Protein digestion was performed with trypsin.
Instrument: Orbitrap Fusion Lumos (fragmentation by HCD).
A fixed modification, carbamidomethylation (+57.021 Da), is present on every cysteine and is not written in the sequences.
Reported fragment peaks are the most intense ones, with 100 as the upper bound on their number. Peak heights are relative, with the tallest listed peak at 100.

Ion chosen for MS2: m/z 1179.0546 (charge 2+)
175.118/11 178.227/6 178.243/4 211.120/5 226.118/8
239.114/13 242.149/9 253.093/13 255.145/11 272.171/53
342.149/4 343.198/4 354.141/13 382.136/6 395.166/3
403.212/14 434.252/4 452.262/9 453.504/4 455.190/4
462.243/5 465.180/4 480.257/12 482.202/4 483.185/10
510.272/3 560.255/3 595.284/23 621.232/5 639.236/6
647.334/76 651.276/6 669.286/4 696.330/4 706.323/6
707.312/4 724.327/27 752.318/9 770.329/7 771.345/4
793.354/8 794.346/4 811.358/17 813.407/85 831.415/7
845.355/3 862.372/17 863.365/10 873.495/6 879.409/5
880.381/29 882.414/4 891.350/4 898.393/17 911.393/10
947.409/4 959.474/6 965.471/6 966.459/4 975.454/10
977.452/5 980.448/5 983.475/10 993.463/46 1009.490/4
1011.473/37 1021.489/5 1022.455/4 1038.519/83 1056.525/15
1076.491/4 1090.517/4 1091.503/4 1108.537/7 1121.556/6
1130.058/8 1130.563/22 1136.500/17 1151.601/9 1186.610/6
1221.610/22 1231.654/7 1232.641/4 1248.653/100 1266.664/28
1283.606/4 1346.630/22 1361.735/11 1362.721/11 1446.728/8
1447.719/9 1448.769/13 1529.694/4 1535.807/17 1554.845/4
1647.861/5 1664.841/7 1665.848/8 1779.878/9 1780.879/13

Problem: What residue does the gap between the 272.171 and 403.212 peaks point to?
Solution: The peaks are 131.041 apart, matching methionine (M) with residue mass 131.040.

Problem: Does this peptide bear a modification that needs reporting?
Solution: Yes. Modification entry: phosphorylation on S15.

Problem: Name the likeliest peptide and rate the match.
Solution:
  LQTHDESSLPLPQPS[Phospho]PFMPR	very strong, 99%

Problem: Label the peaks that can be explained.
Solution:
175.12 y1
211.12 int TH-CO
226.12 int PQ
239.11 int TH
242.15 b2
253.09 int HD
255.15 y2-NH3
272.17 y2
343.20 b3
354.14 int THD
382.14 int HDE
403.21 y3
452.26 a4
462.24 b4-H2O
480.26 b4
482.20 int QTHD
483.19 int THDE
595.28 b5
647.33 y5
696.33 a6
706.32 b6-H2O
724.33 b6
793.35 b7-H2O
811.36 b7
813.41 y7-H3PO4
880.38 b8-H2O
898.39 b8
911.39 y7
983.48 a9
993.46 b9-H2O
1009.49 y18-H3PO4 2+
1011.47 b9
1038.52 y9-H3PO4
1090.52 b10-H2O
1091.50 b10-NH3
1108.54 b10
1130.06 precursor-H3PO4 2+
1136.50 y9
1151.60 y10-H3PO4
1221.61 b11
1248.65 y11-H3PO4
1346.63 y11
1361.74 y12-H3PO4
1446.73 b13
1448.77 y13-H3PO4
1535.81 y14-H3PO4
1664.84 y15-H3PO4
1665.85 y15-H3PO4 isotope
1779.88 y16-H3PO4
1780.88 y16-H3PO4 isotope

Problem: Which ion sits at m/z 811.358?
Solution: m/z 811.358 = b7; the first 7 residues (LQTHDES), charge 1+.

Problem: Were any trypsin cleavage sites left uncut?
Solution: No site was missed.

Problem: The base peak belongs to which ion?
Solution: The peak at m/z 1248.653 is y11-H3PO4: the last 11 residues (PLPQPSPFMPR), charge 1+ after loss of phosphoric acid.